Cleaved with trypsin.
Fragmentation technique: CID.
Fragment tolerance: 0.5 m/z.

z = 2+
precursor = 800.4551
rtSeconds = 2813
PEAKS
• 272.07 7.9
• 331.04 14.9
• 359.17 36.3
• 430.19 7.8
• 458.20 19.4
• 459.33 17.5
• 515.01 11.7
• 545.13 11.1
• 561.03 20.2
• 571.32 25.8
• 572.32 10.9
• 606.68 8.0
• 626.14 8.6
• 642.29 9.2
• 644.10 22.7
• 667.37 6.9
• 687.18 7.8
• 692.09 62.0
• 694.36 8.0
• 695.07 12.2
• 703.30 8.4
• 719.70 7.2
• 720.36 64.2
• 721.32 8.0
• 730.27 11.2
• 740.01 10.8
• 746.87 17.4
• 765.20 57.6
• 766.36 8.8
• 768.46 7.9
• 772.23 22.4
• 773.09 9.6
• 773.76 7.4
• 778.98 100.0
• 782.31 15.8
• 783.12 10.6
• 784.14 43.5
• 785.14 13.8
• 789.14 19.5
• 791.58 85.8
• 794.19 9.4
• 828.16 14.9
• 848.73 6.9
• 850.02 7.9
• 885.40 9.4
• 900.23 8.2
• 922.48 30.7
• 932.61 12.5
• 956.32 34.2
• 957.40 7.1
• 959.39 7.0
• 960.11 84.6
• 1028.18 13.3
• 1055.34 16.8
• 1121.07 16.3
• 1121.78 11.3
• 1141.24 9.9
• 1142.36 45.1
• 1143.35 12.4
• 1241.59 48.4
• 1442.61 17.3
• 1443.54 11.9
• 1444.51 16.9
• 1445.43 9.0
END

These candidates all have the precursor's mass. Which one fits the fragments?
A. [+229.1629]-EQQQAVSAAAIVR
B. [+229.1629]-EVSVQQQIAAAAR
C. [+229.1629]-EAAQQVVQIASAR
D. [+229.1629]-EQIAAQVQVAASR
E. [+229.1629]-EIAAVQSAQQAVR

Chosen: B ([+229.1629]-EVSVQQQIAAAAR).

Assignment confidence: high
Ions assigned:
331.04 a1
359.17 b1
430.19 a2
458.20 b2
545.13 b3
626.14 b4-H2O
644.10 b4
772.23 b5
773.09 b5 13C
791.58 precursor-H2O++
828.16 y8
900.23 b6
956.32 y9
957.40 y9 13C
1028.18 b7
1055.34 y10
1141.24 b8
1142.36 y11
1143.35 y11 13C
1241.59 y12